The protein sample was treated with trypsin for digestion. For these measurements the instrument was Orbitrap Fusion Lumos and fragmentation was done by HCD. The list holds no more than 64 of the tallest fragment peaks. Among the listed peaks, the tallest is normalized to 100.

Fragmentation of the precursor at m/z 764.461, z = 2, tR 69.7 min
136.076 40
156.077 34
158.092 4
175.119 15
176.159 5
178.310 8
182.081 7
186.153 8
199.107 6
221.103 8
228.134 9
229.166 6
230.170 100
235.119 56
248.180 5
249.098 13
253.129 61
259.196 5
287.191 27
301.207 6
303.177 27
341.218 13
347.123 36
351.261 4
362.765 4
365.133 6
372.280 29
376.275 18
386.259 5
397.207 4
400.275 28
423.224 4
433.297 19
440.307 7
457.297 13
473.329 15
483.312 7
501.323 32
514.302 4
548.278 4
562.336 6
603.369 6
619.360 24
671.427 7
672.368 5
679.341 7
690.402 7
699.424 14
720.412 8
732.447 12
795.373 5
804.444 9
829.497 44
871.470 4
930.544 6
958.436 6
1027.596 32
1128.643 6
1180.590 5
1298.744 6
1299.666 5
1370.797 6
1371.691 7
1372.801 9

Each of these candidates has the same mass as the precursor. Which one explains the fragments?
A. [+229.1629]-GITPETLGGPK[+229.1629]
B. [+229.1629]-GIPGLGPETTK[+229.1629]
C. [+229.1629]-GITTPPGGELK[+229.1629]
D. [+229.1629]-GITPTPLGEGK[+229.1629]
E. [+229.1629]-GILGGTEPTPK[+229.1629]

[+229.1629]-GITPTPLGEGK[+229.1629] (D).

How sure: 99%
Ion assignments: 376.275: y1, 433.297: y2, 562.336: y3, 619.360: y4, 732.447: y5, 829.497: y6, 930.544: y7, 1027.596: y8, 514.302: y8++, 1128.643: y9, 287.191: b1, 400.275: b2, 501.323: b3, 699.424: b5, 483.312: b3-H2O, 259.196: a1, 372.280: a2, 473.329: a3, 671.427: a5, 397.207: internal-TPTP, 230.170: intact tag